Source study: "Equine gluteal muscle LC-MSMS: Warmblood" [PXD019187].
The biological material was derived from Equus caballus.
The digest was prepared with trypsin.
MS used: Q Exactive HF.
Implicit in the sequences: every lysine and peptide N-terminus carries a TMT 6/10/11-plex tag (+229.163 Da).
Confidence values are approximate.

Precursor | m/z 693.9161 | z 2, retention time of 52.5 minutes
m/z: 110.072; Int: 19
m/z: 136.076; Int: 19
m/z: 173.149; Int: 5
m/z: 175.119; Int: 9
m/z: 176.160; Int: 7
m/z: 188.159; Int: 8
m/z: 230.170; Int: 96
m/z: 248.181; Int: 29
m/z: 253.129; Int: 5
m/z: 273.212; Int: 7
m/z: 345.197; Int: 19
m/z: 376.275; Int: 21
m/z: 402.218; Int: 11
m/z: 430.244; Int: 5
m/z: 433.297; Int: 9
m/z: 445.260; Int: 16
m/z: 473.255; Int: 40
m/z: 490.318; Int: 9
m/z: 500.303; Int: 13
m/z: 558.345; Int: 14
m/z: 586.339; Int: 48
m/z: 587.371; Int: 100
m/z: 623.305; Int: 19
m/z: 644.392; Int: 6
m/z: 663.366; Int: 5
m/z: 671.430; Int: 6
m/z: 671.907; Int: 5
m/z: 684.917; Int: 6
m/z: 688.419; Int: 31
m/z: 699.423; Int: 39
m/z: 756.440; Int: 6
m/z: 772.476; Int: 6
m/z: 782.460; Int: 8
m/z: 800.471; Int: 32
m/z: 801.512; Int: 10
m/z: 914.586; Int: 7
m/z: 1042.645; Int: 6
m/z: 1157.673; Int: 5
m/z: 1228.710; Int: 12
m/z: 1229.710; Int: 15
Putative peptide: DGALLTPGGK (0.99)
Mods: only the fixed ones | Molecular formula: C56[13C]8H109N13[15N]2O18 | Calculated monoisotopic mass: 1385.8284 Da | Mass error: -7.8 ppm | Intensity explained: 72% | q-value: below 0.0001 | Precursor neutral mass: 1385.818 Da
Peak assignments:
m/z: 110.072; Int: 19 n/a
m/z: 136.076; Int: 19 n/a
m/z: 173.149; Int: 5 n/a
m/z: 175.119; Int: 9 n/a
m/z: 176.160; Int: 7 n/a
m/z: 188.159; Int: 8 n/a
m/z: 230.170; Int: 96 cleaved tag
m/z: 248.181; Int: 29 n/a
m/z: 253.129; Int: 5 n/a
m/z: 273.212; Int: 7 n/a
m/z: 345.197; Int: 19 b1
m/z: 376.275; Int: 21 y1
m/z: 402.218; Int: 11 b2
m/z: 430.244; Int: 5 n/a
m/z: 433.297; Int: 9 y2
m/z: 445.260; Int: 16 a3
m/z: 473.255; Int: 40 b3
m/z: 490.318; Int: 9 y3
m/z: 500.303; Int: 13 n/a
m/z: 558.345; Int: 14 a4
m/z: 586.339; Int: 48 b4
m/z: 587.371; Int: 100 y4
m/z: 623.305; Int: 19 n/a
m/z: 644.392; Int: 6 n/a
m/z: 663.366; Int: 5 n/a
m/z: 671.430; Int: 6 a5
m/z: 671.907; Int: 5 n/a
m/z: 684.917; Int: 6 precursor-H2O 2+
m/z: 688.419; Int: 31 y5
m/z: 699.423; Int: 39 b5
m/z: 756.440; Int: 6 n/a
m/z: 772.476; Int: 6 a6
m/z: 782.460; Int: 8 b6-H2O
m/z: 800.471; Int: 32 b6
m/z: 801.512; Int: 10 n/a
m/z: 914.586; Int: 7 y7
m/z: 1042.645; Int: 6 y9
m/z: 1157.673; Int: 5 n/a
m/z: 1228.710; Int: 12 n/a
m/z: 1229.710; Int: 15 n/a